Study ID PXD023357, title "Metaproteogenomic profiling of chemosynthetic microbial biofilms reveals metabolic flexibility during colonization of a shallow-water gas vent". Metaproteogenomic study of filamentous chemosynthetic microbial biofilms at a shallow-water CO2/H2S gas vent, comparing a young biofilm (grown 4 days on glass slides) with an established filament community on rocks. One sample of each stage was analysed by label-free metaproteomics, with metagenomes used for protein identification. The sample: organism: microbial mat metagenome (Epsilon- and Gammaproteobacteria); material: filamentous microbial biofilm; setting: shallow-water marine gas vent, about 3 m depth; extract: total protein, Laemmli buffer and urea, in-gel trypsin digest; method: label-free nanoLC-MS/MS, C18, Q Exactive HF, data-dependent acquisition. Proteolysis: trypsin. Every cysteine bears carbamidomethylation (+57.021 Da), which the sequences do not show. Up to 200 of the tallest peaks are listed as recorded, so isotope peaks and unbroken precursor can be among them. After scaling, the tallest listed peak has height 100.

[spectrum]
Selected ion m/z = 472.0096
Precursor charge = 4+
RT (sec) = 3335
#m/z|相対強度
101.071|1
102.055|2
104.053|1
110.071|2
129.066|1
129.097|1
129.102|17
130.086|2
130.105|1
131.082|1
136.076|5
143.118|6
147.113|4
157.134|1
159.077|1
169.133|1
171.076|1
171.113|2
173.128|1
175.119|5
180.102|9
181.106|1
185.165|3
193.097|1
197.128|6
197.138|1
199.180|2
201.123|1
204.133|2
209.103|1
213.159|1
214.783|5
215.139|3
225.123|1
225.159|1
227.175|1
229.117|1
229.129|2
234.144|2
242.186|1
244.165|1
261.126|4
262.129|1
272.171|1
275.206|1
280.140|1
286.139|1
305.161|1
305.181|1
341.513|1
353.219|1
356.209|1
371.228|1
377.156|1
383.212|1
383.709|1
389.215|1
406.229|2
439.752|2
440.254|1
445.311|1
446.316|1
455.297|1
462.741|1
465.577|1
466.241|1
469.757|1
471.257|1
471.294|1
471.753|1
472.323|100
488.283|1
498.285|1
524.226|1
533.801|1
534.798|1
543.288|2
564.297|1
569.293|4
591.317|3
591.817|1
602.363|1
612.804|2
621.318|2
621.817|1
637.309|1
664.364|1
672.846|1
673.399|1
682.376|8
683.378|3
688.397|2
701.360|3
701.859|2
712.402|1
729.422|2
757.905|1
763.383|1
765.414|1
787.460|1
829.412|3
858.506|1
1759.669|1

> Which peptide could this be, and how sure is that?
{"LKELGYDAHAVNEGLKK": "high, 99%"}

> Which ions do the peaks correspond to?
y1 at 147.113, y2 at 275.206, y4 at 445.311, y6 at 688.397, y7 at 787.460, y8 at 858.506, y9 2+ at 498.285, y10 2+ at 533.801, y10 3+ at 356.209, y11 2+ at 591.317, y12 2+ at 672.846, y13 2+ at 701.360, y14 2+ at 757.905, b2 at 242.186, b3 at 371.228, y1-H2O at 129.102, y1-NH3 at 130.086, b2-NH3 at 225.159, b3-H2O at 353.219, b4-NH3 2+ at 234.144, int AHA at 280.140, Imm-E at 102.055, Imm-H at 110.071, Imm-Y at 136.076, y1-H2O M+1 at 130.105, y11 2+ M+1 at 591.817, y13 2+ M+1 at 701.859

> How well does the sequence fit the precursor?
m/z calculated: 472.0099. Resulting error: -0.6 ppm.

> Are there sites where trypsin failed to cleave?
2 skipped, after K2 and K16.